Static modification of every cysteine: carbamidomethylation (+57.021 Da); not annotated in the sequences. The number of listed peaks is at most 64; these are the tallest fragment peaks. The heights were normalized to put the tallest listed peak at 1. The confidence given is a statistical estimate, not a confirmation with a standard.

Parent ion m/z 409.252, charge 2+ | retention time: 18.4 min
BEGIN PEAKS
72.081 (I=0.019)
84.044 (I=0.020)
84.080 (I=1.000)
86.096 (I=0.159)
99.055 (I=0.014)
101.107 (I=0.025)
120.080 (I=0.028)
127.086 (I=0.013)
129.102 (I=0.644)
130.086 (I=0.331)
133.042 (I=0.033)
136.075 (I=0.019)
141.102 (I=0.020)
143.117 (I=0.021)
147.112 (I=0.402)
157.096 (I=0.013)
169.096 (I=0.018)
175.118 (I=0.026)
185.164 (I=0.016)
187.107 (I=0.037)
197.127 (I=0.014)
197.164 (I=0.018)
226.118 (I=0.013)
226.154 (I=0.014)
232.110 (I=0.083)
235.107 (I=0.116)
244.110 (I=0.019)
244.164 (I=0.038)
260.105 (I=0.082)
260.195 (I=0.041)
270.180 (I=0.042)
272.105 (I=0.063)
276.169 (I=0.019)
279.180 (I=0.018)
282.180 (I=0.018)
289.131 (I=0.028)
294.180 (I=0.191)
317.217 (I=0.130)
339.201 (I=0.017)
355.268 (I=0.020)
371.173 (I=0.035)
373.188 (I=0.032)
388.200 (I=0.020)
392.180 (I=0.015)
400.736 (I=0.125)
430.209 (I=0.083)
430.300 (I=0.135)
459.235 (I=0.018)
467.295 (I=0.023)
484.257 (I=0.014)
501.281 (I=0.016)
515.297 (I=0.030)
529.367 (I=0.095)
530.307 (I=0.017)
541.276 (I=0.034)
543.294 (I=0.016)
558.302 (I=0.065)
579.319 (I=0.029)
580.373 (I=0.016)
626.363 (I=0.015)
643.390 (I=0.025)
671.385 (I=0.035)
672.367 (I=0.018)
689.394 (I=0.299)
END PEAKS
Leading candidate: KCVLGLK (prob. 0.99)
PTMs: only the fixed ones; Formula: C36H68N10O9S; Matched intensity: 82%; Cleavages seen: 6 of 6; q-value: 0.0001; From protein: Chalcone isomerase domain-containing protein (KIW84_032202, A0A9D4XV48)
Annotated peaks: V immonium = 72.081; K-NH3 immonium = 84.080; L/I immonium = 86.096; a1 = 101.107; y1-H2O = 129.102; y1-NH3 = 130.086; C(cam) immonium = 133.042; y1 = 147.112; internal CV-CO = 232.110; internal CV = 260.105; y2 = 260.195; internal VLG = 270.180; b2-NH3 = 272.105; b2 = 289.131; y3 = 317.217; b3-NH3 = 371.173; internal CVL = 373.188; b3 = 388.200; prec-NH3^2 = 400.736; internal CVLG = 430.209; y4 = 430.300; b4-NH3 = 484.257; b4 = 501.281; y5 = 529.367; a5 = 530.307; b5-NH3 = 541.276; b5 = 558.302; a6 = 643.390; b6 = 671.385; y6-NH3 = 672.367; y6 = 689.394

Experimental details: In terms of species, the sample is from Lathyrus oleraceus. Sample conditions: material: chloroplast membrane fraction; extract: sucrose gradient membrane fraction, in-gel tryptic digest. For digestion, trypsin was used. Spectrometer: Orbitrap Eclipse.